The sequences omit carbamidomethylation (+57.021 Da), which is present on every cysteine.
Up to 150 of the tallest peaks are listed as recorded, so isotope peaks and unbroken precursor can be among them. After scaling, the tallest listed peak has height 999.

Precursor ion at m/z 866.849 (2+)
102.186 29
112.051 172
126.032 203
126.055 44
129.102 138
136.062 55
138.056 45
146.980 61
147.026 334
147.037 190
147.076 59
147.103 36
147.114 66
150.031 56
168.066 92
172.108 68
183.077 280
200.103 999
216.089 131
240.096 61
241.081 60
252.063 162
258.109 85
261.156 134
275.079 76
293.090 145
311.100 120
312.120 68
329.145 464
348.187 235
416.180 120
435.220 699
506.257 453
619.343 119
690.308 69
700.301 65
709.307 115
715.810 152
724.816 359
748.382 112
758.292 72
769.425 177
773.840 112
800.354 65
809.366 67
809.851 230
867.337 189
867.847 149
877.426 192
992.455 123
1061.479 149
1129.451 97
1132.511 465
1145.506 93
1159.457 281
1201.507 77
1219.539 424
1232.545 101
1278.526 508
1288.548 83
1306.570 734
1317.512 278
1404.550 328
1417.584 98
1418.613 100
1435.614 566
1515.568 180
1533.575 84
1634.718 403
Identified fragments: y(1) +K (147.114), y(2) +N (261.156), y(3) +S (348.187), y(4) +S (435.220), y(5) +A (506.257), y(6) +L (619.343), y(7) +E (748.382), y(8) +E (877.426), y(9) +D (992.455), y(10) +S(ph) (1159.457), y(12) +SA (1317.512), y(13) +S (1404.550), y(14) +E (1533.575), b(2) +AQ (200.103), b(3) +E (329.145), b(4) +S (416.180), y(1)-H2O (129.102), y(10)-H3PO4 (1061.479), y(11)-H3PO4 (1132.511), y(12)-H3PO4 (1219.539), y(13)-H3PO4 (1306.570), y(14)-H3PO4 (1435.614), y(14)-H2O (1515.568), b(2)-NH3 (183.077), b(3)-NH3 (312.120), b(8)-H3PO4 (758.292), b(11)-H3PO4 (1129.451), a(2) (172.108), internal QE-H2O (240.096), internal QE (258.109)
Top hit: AQESSAS(ph)DEELASSNK - 99%
Modifications: phosphorylation on S7 | Monoisotopic mass: 1731.6836 Da | Matched intensity: 60% | Cleavages seen: 13 of 15 | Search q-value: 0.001 | Protein match: Rho-GAP domain-containing protein (A0A913XGX9) | Location: 310-325 | Organism: Exaiptasia diaphana | Neutral mass: 1731.683 Da | Residues whose order the peaks leave open: A1-Q2, S5-A6

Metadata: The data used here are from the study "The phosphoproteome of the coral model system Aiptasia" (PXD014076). The sample analysed here came from Exaiptasia diaphana. Urea lysis, FASP trypsin/Lys-C digestion, high pH reversed-phase fractionation, TiO2 phosphopeptide enrichment, nanoLC on C18 with Q Exactive HF (DDA) or Orbitrap Fusion Lumos (DIA). Experimental condition: material: whole anemones; extract: TiO2 phosphopeptide enrichment after high pH fractionation. Enzyme used for proteolysis: trypsin. The software merged each recognised isotope cluster into one peak at charge 1.